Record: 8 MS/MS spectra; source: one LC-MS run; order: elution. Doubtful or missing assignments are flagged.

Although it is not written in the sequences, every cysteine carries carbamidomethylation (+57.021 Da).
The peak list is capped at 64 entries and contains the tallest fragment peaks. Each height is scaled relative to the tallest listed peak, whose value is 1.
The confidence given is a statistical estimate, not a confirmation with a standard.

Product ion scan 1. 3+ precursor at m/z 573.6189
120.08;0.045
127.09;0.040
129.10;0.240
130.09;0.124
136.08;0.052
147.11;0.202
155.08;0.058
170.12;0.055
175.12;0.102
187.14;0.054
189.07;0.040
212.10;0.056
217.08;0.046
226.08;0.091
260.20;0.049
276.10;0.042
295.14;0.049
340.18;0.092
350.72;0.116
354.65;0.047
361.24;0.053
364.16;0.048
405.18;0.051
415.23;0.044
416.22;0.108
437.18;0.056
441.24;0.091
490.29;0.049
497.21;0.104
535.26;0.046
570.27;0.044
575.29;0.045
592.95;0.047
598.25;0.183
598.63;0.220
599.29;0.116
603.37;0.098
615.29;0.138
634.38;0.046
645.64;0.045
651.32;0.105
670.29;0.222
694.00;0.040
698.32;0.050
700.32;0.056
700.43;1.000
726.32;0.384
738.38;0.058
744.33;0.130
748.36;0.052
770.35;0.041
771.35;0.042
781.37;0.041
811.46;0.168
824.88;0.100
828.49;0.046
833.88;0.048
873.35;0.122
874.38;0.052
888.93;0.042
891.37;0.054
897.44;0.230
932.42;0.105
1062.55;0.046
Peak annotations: y6 (700.43), b6-H2O (726.32), y1-H2O (129.10), y1 (147.11), b5-H2O (598.25), y7-NH3 (811.46), b10²⁺ (615.29), b6 (744.33), y1-NH3 (130.09), b7-H2O (873.35), y6²⁺ (350.72), b4-H2O (497.21), y5 (603.37), internal PLE (340.18), b2-H2O (226.08), internal PLET (441.24), y12²⁺ (738.38), b7-H2O²⁺ (437.18), b7 (891.37), y3 (361.24), y2 (260.20), y4 (490.29), y7 (828.49), internal QM[Oxidation] (276.10)
Match: ENDRTQM[Oxidation]QPLETLK (confident)
Mass error: +2.5 ppm | Precursor neutral mass: 1717.835 Da

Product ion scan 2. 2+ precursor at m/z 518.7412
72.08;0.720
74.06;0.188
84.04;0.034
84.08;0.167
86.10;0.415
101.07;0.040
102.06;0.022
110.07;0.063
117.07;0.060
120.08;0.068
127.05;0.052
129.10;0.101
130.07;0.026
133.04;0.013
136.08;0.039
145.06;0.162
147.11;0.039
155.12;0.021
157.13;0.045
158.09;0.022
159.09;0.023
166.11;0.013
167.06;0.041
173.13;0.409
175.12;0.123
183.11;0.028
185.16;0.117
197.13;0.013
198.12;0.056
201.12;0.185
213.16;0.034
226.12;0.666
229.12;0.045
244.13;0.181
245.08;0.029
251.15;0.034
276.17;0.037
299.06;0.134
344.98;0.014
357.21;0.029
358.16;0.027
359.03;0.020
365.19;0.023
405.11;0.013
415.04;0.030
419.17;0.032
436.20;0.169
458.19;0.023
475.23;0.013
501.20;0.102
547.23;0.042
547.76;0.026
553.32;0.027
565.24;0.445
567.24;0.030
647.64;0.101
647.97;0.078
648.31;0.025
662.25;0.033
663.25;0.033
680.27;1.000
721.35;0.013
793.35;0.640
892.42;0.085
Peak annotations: y5 (680.27), imm(V) (72.08), b2-H2O (226.12), y6 (793.35), y4 (565.24), imm(L/I) (86.10), imm(T) (74.06), internal ID-CO (201.12), b2 (244.13), y3 (436.20), b1 (145.06), y1 (175.12), internal VI-CO (185.16), y7 (892.42), a1 (117.07), internal ID (229.12), y4-H2O (547.23), y2 (276.17), imm(E-H2O) (84.04), internal VI (213.16), y5-H2O (662.25), y5-NH3 (663.25), y3-NH3 (419.17), b3 (357.21), internal DE (245.08), internal IDE (358.16), y1-NH3 (158.09), imm(E) (102.06), imm(C(cam)) (133.04), internal DEC (405.11)
Match: [Carbamyl]-TVIDECTR (confident)
Mass error: +2.3 ppm | Precursor neutral mass: 1035.468 Da

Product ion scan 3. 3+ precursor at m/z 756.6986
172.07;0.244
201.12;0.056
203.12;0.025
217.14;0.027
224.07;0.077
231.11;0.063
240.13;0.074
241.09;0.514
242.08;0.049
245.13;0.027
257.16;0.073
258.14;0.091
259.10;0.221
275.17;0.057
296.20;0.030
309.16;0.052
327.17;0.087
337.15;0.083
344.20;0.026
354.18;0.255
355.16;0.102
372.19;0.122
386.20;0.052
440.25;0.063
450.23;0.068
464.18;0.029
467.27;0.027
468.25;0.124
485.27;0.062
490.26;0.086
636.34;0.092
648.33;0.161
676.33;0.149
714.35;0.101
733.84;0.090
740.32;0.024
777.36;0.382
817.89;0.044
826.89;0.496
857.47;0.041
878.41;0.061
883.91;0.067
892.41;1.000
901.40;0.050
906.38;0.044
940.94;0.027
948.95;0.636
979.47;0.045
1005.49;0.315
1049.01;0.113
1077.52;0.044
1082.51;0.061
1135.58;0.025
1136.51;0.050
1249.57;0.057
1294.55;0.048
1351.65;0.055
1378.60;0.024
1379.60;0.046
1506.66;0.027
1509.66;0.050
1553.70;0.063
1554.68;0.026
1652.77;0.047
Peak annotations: y16²⁺ (892.41), y17²⁺ (948.95), b3-H2O (241.09), y15²⁺ (826.89), y14²⁺ (777.36), y18²⁺ (1005.49), b4-H2O (354.18), b2 (172.07), b3 (259.10), y6 (648.33), y12²⁺ (676.33), b5-NH3 (468.25), b4 (372.19), y19²⁺ (1049.01), b4-NH3 (355.16), y2-NH3 (258.14), y13²⁺ (733.84), y4 (490.26), y2-H2O (257.16), y14 (1553.70), a3 (231.11), b5 (485.27), y2 (275.17), internal SL (201.12), y12 (1351.65), y3-NH3 (386.20), b3-NH3 (242.08), y15 (1652.77), y9 (979.47), y20²⁺ (1077.52), y15-H2O²⁺ (817.89), internal LM (245.13), b5-H2O (467.27), internal LM-CO (217.14), internal LMV (344.20), y10 (1135.58)
Match: NGSLLMVSDSERTTEGTSQQK (confident)
Mass error: +1.8 ppm | Precursor neutral mass: 2267.074 Da

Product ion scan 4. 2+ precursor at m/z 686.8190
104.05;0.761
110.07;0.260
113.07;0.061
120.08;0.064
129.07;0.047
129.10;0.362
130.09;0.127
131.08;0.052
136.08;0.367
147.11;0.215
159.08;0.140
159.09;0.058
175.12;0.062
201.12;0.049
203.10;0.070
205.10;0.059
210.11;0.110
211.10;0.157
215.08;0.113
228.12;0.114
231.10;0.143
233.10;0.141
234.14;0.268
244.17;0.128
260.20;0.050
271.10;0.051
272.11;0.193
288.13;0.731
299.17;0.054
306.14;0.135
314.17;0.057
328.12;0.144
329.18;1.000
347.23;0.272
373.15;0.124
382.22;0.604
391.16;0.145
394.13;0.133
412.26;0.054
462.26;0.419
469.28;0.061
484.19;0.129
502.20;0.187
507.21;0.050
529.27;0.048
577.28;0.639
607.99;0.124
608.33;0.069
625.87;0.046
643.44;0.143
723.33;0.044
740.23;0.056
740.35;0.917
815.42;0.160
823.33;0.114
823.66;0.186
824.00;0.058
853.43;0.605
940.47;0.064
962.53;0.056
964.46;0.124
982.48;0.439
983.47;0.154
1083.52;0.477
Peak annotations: y6 (740.35), imm(M) (104.05), y5 (577.28), y7 (853.43), y9 (1083.52), y8 (982.48), y4 (462.26), imm(Y) (136.08), y1-H2O (129.10), y3 (347.23), y2 (234.14), y1 (147.11), b3-H2O (272.11), b5-H2O (502.20), b4 (391.16), internal TE (231.10), internal TM (233.10), b2 (159.08), internal YN[Deamidated]D (394.13), y1-NH3 (130.09), b4-H2O (373.15), y8-H2O (964.46), internal TM-H2O (215.08), internal TE-CO (203.10), internal TM-CO (205.10), a2 (131.08), internal IYN[Deamidated]D (507.21), internal LS (201.12)
Match: GTMTEIYN[Deamidated]DLSK (confident)
Mass error: +0.5 ppm | Precursor neutral mass: 1371.623 Da

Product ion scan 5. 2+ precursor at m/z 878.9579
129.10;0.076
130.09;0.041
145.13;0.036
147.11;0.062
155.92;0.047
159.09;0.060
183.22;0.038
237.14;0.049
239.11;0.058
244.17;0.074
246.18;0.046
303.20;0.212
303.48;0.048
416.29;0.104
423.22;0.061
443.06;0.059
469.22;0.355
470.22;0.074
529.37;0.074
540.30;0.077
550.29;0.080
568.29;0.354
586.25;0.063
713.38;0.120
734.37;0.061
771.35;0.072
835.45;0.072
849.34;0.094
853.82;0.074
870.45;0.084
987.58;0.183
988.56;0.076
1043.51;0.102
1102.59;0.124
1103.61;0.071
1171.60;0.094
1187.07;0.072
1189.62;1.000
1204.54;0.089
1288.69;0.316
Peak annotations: y11 (1189.62), b4 (469.22), b5 (568.29), y12 (1288.69), y3 (303.20), y10 (1102.59), y13²⁺ (713.38), y4 (416.29), prec-NH3²⁺ (870.45), a5 (540.30), y1-H2O (129.10), y5 (529.37), y1 (147.11), internal TH (239.11), internal HV (237.14), y2 (246.18), y1-NH3 (130.09)
Match: VMTHVSNGCQ[Deamidated]LLLGVK (tentative); VMTHVSN[Deamidated]GCQLLLGVK (tentative)
Localization is not certain.
Precursor neutral mass: 1755.901 Da

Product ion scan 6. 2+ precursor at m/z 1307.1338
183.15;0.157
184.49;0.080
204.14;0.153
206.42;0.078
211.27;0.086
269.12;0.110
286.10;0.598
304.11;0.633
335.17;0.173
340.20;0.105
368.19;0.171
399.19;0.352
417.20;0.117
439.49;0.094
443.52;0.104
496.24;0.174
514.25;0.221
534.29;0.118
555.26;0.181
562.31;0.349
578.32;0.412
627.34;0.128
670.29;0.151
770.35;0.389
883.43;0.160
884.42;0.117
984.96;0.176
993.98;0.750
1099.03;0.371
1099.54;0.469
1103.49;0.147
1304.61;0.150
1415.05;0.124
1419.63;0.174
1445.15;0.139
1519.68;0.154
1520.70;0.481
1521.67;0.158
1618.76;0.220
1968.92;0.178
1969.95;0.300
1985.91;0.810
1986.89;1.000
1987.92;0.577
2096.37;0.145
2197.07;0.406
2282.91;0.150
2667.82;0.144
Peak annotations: y19 (1986.89), y19²⁺ (993.98), b3 (304.11), b3-H2O (286.10), y21 (2197.07), y7 (770.35), y21²⁺ (1099.03), b4-H2O (399.19), b5 (514.25), y15 (1618.76), y5 (555.26), y19-H2O (1968.92), y19-H2O²⁺ (984.96), b5-H2O (496.24), y3 (335.17), y8 (883.43), y14 (1519.68), y2 (204.14), y12 (1304.61), b6 (627.34), b4 (417.20)
Match: SDTIPIPN[Deamidated]GVVTNNSGYITNGYMGK (confident)
Mass error: +3.9 ppm | Precursor neutral mass: 2612.253 Da

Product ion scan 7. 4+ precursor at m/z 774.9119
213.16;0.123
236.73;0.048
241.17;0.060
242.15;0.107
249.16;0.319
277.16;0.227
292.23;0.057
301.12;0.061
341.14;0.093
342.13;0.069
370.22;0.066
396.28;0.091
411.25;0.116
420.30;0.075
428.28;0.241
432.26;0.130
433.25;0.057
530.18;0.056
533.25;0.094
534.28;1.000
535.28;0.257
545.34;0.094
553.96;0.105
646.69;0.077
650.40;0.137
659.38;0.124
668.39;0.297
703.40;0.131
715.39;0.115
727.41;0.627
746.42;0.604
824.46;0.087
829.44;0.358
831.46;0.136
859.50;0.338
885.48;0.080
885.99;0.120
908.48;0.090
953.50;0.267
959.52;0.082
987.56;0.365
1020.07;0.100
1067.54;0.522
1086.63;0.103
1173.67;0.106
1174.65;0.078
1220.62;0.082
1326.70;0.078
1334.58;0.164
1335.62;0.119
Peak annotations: b9²⁺ (534.28), b6 (727.41), y7 (746.42), b9 (1067.54), y9 (987.56), y8 (859.50), b8 (953.50), y4 (432.26), y6 (659.38), internal LQ (242.15), y11 (1173.67), y10 (1086.63), y5 (545.34), internal PEN (341.14), b7 (824.46)
Match: RLLQSEPENPSLQ[Deamidated]ETSLSVQLSNLGTVR (tentative); RLLQSEPENPSLQETSLSVQLSNLGTVR isolated at M+1 (doubtful)
A deamidated peptide is hard to tell from a heavier isotope of the unmodified one.
Precursor neutral mass: 3095.618 Da

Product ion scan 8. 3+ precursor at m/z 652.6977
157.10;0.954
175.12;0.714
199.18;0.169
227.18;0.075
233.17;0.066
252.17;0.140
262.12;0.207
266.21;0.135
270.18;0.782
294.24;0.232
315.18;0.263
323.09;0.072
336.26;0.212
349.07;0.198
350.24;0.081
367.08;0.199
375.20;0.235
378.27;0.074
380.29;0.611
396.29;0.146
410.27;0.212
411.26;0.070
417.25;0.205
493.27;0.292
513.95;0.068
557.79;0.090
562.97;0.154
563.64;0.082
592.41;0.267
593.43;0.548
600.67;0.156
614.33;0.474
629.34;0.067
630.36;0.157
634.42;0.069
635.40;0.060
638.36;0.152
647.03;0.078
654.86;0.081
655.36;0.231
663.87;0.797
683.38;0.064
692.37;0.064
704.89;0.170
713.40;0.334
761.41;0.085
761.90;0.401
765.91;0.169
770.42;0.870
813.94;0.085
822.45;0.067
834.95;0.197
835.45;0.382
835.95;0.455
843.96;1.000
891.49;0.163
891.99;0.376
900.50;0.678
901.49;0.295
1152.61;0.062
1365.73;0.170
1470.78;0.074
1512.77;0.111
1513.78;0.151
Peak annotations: y15²⁺ (843.96), b1 (157.10), y14²⁺ (770.42), y12²⁺ (663.87), b2 (270.18), y1 (175.12), y16²⁺ (900.50), y11²⁺ (614.33), y15-NH3²⁺ iso1 (835.95), y14-NH3²⁺ (761.90), y15-NH3²⁺ (835.45), y16-NH3²⁺ (891.99), y13²⁺ (713.40), y9²⁺ (493.27), y6²⁺ (315.18), internal LFN (375.20), internal FN (262.12), b3 (417.25), y15-H2O²⁺ (834.95), y13-NH3²⁺ (704.89), b16²⁺ (891.49), b5 (630.36), y16³⁺ (600.67), y15³⁺ (562.97), b2-H2O (252.17), y10²⁺ (557.79), y14-H2O²⁺ (761.41), y12-H2O²⁺ (654.86), prec-NH3³⁺ (647.03), y14³⁺ (513.95), y6 (629.34)
Match: [Carbamyl]-ILFNVVLEAREPGSGRR (confident)
Mass error: +0.6 ppm | Precursor neutral mass: 1955.071 Da

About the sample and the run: Biological source: Homo sapiens. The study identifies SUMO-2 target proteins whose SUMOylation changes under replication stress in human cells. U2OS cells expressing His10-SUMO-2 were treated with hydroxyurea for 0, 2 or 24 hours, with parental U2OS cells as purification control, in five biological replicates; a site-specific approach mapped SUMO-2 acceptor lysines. Digestion enzyme: trypsin. Note that fragmentation was by HCD.